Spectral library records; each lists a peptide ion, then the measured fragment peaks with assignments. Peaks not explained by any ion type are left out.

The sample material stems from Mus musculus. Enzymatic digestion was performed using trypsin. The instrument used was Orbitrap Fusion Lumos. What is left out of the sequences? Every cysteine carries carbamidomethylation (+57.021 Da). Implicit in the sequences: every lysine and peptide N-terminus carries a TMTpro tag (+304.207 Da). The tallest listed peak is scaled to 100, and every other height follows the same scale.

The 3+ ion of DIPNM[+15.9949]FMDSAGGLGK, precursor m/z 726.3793
mz 120.080 intens 47 "immonium F"
mz 212.102 intens 11 "internal PN"
mz 305.214 intens 39 "intact tag"
mz 359.138 intens 12 "internal PNM[+15.9949]"
mz 420.241 intens 47 "b1"
mz 451.320 intens 62 "y1"
mz 505.330 intens 15 "a2"
mz 508.341 intens 64 "y2"
mz 533.325 intens 84 "b2"
mz 621.425 intens 10 "y3"
mz 678.447 intens 12 "y4"
mz 735.468 intens 33 "y5"
mz 744.420 intens 47 "b4"
mz 806.506 intens 6 "y6"
mz 827.459 intens 8 "b5-CH4SO"
mz 891.456 intens 100 "b5"
ID confidence: 98%

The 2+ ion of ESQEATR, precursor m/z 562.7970
mz 112.087 intens 2 "immonium R-NH3"
mz 158.092 intens 5 "y1-NH3"
mz 175.119 intens 19 "y1"
mz 259.140 intens 5 "y2-NH3"
mz 276.166 intens 3 "y2"
mz 305.214 intens 1 "intact tag"
mz 330.177 intens 2 "y3-NH3"
mz 345.140 intens 3 "internal SQE"
mz 347.203 intens 13 "y3"
mz 406.262 intens 1 "a1"
mz 416.178 intens 1 "internal SQEA"
mz 434.257 intens 7 "b1"
mz 476.246 intens 2 "y4"
mz 503.278 intens 1 "b2-H2O"
mz 521.289 intens 4 "b2"
mz 553.791 intens 3 "precursor-H2O++"
mz 604.304 intens 2 "y5"
mz 621.351 intens 1 "a3"
mz 649.347 intens 9 "b3"
mz 691.336 intens 17 "y6"
mz 750.394 intens 3 "a4"
mz 778.389 intens 12 "b4"
mz 849.426 intens 7 "b5"
mz 1124.586 intens 100 "precursor"
ID confidence: 99%